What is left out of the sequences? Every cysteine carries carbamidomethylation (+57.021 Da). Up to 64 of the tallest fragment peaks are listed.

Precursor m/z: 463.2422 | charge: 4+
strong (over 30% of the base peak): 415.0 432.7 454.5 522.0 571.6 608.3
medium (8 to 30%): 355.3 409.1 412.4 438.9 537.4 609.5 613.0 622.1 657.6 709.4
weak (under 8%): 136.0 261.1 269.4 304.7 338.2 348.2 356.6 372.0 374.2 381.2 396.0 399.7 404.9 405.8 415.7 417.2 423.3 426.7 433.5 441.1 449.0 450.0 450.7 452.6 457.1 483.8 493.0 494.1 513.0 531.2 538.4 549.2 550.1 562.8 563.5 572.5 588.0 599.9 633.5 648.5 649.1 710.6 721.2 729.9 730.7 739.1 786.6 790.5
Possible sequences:
1. ADHKIEGYQVTAYLNK 99%
Modifications: none; Chemical formula: C83H128N22O26; Theoretical neutral mass: 1848.9370 Da; Error: +1.4 ppm; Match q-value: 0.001; Precursor neutral mass: 1848.940 Da; Residues whose order the peaks leave open: A1-Q9, N15-K16
Peak assignments:
y2	261.1
y3	374.2
y4	537.4
y5	608.3
y5^2	304.7
y6	709.4
y6^2	355.3
y7^2	404.9
b9^2	522.0
b10^2	571.6
b11^2	622.1
b11^3	415.0
b12^2	657.6
b12^3	438.9
b13^2	739.1
b11-18^2	613.0
y4+i	538.4
y5+i	609.5
y6+i	710.6

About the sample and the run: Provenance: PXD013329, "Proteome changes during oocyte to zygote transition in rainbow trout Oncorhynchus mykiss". The sample originates from Oncorhynchus mykiss. The sample: material: egg; extract: 1% SDS lysate, in-gel trypsin digest. Proteins were digested with trypsin. The instrument in this experiment was LTQ Orbitrap Elite; ions were fragmented by CID. The fragment scans are low resolution (about ±0.5 m/z).